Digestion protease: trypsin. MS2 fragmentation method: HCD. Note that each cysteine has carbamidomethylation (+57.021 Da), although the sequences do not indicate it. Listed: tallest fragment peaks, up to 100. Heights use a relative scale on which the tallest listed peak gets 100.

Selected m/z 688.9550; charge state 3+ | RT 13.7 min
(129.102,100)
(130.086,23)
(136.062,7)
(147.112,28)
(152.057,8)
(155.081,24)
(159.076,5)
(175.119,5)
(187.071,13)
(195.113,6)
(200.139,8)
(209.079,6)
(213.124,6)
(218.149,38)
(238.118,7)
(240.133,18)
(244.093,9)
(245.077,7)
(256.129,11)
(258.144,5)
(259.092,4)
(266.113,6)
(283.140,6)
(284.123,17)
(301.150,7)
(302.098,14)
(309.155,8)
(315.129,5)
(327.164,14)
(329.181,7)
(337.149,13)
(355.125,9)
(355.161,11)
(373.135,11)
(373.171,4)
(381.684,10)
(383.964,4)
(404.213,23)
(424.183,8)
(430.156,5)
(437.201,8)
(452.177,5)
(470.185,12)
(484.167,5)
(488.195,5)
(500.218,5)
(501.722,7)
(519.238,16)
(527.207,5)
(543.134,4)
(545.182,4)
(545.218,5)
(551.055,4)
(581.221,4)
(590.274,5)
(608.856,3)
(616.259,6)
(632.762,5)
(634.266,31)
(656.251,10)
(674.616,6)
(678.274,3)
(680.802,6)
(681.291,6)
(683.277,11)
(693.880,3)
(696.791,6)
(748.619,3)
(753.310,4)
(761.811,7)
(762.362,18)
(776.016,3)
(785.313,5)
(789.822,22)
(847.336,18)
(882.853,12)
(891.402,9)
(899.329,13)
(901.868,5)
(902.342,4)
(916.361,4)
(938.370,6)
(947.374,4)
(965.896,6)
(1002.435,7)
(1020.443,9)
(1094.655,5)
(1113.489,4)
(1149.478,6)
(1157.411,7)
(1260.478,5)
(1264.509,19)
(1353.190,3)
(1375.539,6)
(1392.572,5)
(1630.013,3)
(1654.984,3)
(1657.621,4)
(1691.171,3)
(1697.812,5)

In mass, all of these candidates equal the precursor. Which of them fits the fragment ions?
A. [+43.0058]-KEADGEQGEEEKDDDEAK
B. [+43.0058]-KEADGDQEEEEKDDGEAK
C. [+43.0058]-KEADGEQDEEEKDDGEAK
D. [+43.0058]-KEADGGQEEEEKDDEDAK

[+43.0058]-KEADGEQDEEEKDDGEAK, option C. For the b and y ions, the match counts are 12 for A, 16 for B, 20 for C and 7 for D.

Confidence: 99%
Peak labels: 129.102 is y1-18 | 130.086 is y1-17 | 147.112 is y1 | 159.076 is int. AD-28 | 187.071 is int. AD | 200.139 is y2-18 | 218.149 is y2 | 240.133 is int. EK-18 | 244.093 is int. QD | 245.077 is int. DE | 258.144 is int. EK | 259.092 is int. EE | 283.140 is b2-18 | 284.123 is b2-17 | 301.150 is b2 | 302.098 is int. DGE | 315.129 is int. GEQ | 329.181 is y3-18 | 355.125 is int. EQD-18 | 355.161 is b3-17 | 373.135 is int. EQD | 373.171 is y7-17^2+ | 381.684 is y7^2+ | 404.213 is y4 | 430.156 is int. DGEQ | 437.201 is y8-18^2+ | 470.185 is b4-17 | 488.195 is int. EKDD | 501.722 is y9-18^2+ | 519.238 is y5 | 527.207 is b5-17 | 616.259 is y6-18 | 632.762 is y11^2+ | 634.266 is y6 | 656.251 is b6-17 | 683.277 is prec-17^3+ | 696.791 is y12^2+ | 762.362 is y7 | 789.822 is y14^2+ | 847.336 is y15^2+ | 882.853 is y16^2+ | 891.402 is y8 | 899.329 is b8-17 | 916.361 is b8 | 938.370 is y17-18^2+ | 947.374 is y17^2+ | 1002.435 is y9-18 | 1020.443 is y9 | 1149.478 is y10 | 1157.411 is b10-17 | 1264.509 is y11 | 1375.539 is y12-17 | 1392.572 is y12